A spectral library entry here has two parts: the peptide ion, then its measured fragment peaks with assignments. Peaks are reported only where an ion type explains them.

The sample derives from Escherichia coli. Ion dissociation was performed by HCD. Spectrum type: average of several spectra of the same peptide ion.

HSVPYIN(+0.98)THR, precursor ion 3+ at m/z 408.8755
86.097 100 immonium L/I
110.071 32 immonium H
136.075 40 immonium Y
159.112 9 internal-SV-CO
175.118 19 y1
187.107 6 internal-SV
207.116 5 y3++
225.098 11 b2
306.154 4 b3-H2O
312.177 4 y2
324.165 23 b3
413.225 17 y3
421.219 6 b4
511.225 5 y4-NH3
528.251 41 y4
556.287 6 a5
566.270 5 b5-H2O
584.280 19 b5
641.336 9 y5
Estimated confidence: almost certain, 99%

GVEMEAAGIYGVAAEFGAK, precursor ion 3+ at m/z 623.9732
129.103 76 a2
136.076 100 immonium Y
147.113 13 y1
157.098 31 b2
200.140 17 y2-H2O
201.124 15 y2-NH3
228.135 78 internal-GVA
275.172 14 y3
286.142 16 b3
422.241 33 y4
551.283 16 y5
622.321 43 y6
693.359 78 y7
745.316 13 b8
792.420 18 y8
849.450 57 y9
1012.511 33 y10
Estimated confidence: almost certain, 99%

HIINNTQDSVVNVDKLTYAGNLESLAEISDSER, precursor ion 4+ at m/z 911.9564
110.072 9 immonium H
136.076 21 immonium Y
175.119 19 y1
215.140 7 internal-LT
223.155 9 a2
251.150 14 b2
364.236 7 b3
391.193 23 y3
503.242 11 b9-H2O++
506.220 34 y4
512.246 11 b9++
552.776 18 b10-H2O++
561.782 6 b10++
593.251 64 y5
611.318 8 b11++
693.371 7 b6
706.336 54 y6
717.871 12 b13++
804.083 22 b22+++
817.373 9 y7-H2O
821.426 8 b7
835.378 68 y7
895.973 10 b16++
906.416 100 y8
936.457 10 b8
937.481 11 b26+++
946.493 15 b17++
1005.475 12 b9-H2O
1019.505 25 y9
1023.482 11 b9
1028.023 13 b18++
1063.541 13 b19++
1083.537 10 b20-NH3++
1092.057 7 b20++
1104.546 7 b10-H2O
1105.551 8 b10-H2O M+1
1106.533 47 y10
1122.550 23 b10
1140.562 8 b21-NH3++
1149.084 29 b21++
1205.618 8 b22++
1221.618 18 b11
1235.575 25 y11
1304.650 13 b24-H2O++
1434.728 7 b13
Estimated confidence: almost certain, 99%

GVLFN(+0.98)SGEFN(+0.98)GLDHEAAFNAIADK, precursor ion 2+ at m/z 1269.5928
244.129 21 y2-H2O
262.140 33 y2
270.181 64 b3
333.177 100 y3
446.261 38 y4
631.338 28 y6
778.405 32 y7
779.418 26 y7 M+1
849.441 30 y8
920.481 34 y9
1049.518 28 y10
1061.479 35 y20++
1126.502 23 y21-NH3++
1135.007 35 y21++
1186.583 36 y11
1260.596 31 prec-H2O++
1261.101 53 prec-NH3++
1301.600 27 y12
1471.739 41 y14
1472.719 65 y14 M+1
1618.705 21 b15
1733.841 20 y16
1919.934 26 y18
1920.952 46 y18 M+1
1921.929 27 y18 M+2
2092.930 24 b20
2205.990 22 b21
Estimated confidence: almost certain, 99%